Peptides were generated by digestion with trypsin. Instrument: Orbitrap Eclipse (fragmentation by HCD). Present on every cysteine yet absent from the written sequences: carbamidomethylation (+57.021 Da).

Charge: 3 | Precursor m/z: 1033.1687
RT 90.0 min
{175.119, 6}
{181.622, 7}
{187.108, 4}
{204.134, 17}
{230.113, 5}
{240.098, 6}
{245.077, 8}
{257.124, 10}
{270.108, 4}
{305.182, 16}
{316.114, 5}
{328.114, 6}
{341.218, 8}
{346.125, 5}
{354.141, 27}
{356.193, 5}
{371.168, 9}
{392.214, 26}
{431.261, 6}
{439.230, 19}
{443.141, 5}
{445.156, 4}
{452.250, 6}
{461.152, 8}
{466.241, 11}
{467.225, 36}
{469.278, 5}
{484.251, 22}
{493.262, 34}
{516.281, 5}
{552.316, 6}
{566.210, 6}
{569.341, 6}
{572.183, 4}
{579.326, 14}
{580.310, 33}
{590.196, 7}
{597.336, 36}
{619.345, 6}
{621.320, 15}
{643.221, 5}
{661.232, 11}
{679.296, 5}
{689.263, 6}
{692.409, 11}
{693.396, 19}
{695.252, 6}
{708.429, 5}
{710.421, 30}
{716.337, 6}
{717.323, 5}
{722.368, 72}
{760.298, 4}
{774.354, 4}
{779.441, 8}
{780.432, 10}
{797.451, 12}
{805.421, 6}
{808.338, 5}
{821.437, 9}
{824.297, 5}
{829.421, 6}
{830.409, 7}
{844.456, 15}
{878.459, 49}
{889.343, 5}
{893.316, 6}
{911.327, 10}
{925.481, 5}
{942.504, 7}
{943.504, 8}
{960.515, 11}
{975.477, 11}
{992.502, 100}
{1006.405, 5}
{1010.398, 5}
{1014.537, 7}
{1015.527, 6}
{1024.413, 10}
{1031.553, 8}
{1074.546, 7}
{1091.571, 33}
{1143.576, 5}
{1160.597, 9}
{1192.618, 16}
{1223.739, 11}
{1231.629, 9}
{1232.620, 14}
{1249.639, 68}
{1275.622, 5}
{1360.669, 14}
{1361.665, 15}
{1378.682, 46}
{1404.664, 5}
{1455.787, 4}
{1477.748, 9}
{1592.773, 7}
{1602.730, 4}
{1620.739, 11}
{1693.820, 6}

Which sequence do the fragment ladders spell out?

The precursor at m/z 1033.1687 with charge 3+ has a neutral mass of 3096.484 Da.

y series | from C-terminus | start H2O + H+ (19.018):
y2 204.134: +185.116 = possibly G + K (order not shown)
y3 305.182: +101.048 = T
y4 392.214: +87.032 = S
y5 493.262: +101.048 = T
y6 621.320: +128.058 = Q
y7 722.368: +101.048 = T
y8 821.437: +99.069 = V
y9 878.459: +57.022 = G
y10 992.502: +114.043 = N
y11 1091.571: +99.069 = V
y12 1192.618: +101.047 = T
y13 1249.639: +57.021 = G
y14 1378.682: +129.043 = E
y15 1477.748: +99.066 = V
y16 1592.773: +115.025 = D
y17 1693.820: +101.047 = T
Delta mass, final y ion to intact peptide (MH+): 1403.67 = a gap that this step does not resolve

b series, reading in from the N-terminus, initial value a proton (1.007):
b2 257.124: +256.117 = perhaps Q + Q
b3 371.168: +114.044 = N
b4 484.251: +113.083 = L/I
b5 597.336: +113.085 = L/I
b6 710.421: +113.085 = L/I
b7 797.451: +87.030 = S
b8 960.515: +163.064 = Y
b9 1031.553: +71.038 = A
b10 1160.597: +129.044 = E
b11 1275.622: +115.025 = D
b12 1404.664: +129.042 = E
b14 1620.739: +216.075 = possibly D + T, or E + S (order not shown)

The steps fix [256.117 Da]NLLLSYAEDETDVEGTVNGVTQTST[185.116 Da], where a mass stands for residues that they leave open. L is written for L/I.

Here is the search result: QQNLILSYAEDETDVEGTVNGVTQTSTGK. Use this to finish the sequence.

256.117 Da is QQ, whose residues add up to 256.117.
185.116 Da is GK, whose residues add up to 185.116.
Calculated mass 3096.473 Da; observed 3096.484 Da.

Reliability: very high, 99%
Peak assignments:
992.502  y10
722.368  y7
1249.639  y13
878.459  y9
1378.682  y14
467.225  b4-NH3
597.336  b5
493.262  y5
1091.571  y11
580.310  b5-NH3
710.421  b6
354.141  b3-NH3
392.214  y4
484.251  b4
693.396  b6-NH3
204.134  y2
305.182  y3
1192.618  y12
621.320  y6
1361.665  y14-NH3
1360.669  y14-H2O
1232.620  y13-NH3
579.326  b5-H2O
797.451  b7
975.477  y10-NH3
960.515  b8
466.241  b4-H2O
692.409  b6-H2O
1620.739  b14
780.432  b7-NH3
257.124  b2
1231.629  y13-H2O
821.437  y8
371.168  b3
1477.748  y15
1160.597  b10
341.218  internal-NLI
779.441  b7-H2O
943.504  b8-H2O isotope
245.077  internal-ED
461.152  internal-DETD
1031.553  b9
942.504  b8-H2O
1074.546  y11-NH3
1592.773  y16
328.114  internal-DET-H2O
240.098  b2-NH3
1693.820  y17
569.341  a5
346.125  internal-DET
469.278  internal-QNLI
1404.664  b12
316.114  internal-AED
356.193  internal-QNL
1275.622  b11
1143.576  b10-NH3
230.113  internal-TQ
1602.730  b14-H2O
445.156  internal-AEDE
187.108  y2-NH3